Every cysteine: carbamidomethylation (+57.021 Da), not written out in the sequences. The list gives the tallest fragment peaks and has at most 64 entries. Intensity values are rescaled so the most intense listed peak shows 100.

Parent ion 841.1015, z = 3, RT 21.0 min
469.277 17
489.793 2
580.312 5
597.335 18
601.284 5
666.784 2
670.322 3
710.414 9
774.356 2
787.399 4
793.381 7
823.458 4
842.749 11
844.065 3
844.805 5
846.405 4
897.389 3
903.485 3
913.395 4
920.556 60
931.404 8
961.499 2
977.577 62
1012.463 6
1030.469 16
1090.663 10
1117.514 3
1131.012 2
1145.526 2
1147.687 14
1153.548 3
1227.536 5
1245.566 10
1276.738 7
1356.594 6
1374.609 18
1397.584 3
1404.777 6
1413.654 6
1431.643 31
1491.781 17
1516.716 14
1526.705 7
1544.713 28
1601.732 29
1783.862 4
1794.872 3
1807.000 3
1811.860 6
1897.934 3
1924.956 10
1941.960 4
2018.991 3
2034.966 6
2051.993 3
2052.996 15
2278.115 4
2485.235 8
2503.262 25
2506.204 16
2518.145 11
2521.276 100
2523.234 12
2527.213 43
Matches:
#1 EDKDLDSQVSQEGLGPLLQPQPK (99%)
Mass error: +4.7 ppm
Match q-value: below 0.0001
Source protein: HCLS1-associated protein X-1 (Hax1, O35387)
Location: 184-206
Measured neutral mass: 2520.283 Da
Labelled peaks: [(469.277, "y4"), (580.312, "y5-NH3"), (597.335, "y5"), (601.284, "b5"), (710.414, "y6"), (903.485, "y17^2+"), (913.395, "b8-H2O"), (920.556, "y8"), (931.404, "b8"), (977.577, "y9"), (1012.463, "b9-H2O"), (1030.469, "b9"), (1090.663, "y10"), (1117.514, "b10"), (1147.687, "y11"), (1227.536, "b11-H2O"), (1245.566, "b11"), (1276.738, "y12"), (1356.594, "b12-H2O"), (1374.609, "b12"), (1404.777, "y13"), (1431.643, "b13"), (1516.716, "a14"), (1526.705, "b14-H2O"), (1544.713, "b14"), (1601.732, "b15"), (1783.862, "a17"), (1794.872, "b17-NH3"), (1811.860, "b17"), (1924.956, "b18"), (2034.966, "b19-H2O"), (2052.996, "b19"), (2278.115, "b21"), (2521.276, "prec")]

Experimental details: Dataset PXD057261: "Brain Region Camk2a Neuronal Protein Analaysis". The sample analysed here came from Mus musculus. Sample conditions: extract: BONCAT-labelled protein enrichment (DBCO beads). The protease used was trypsin. The mass spectrometer used for acquisition was timsTOF Pro.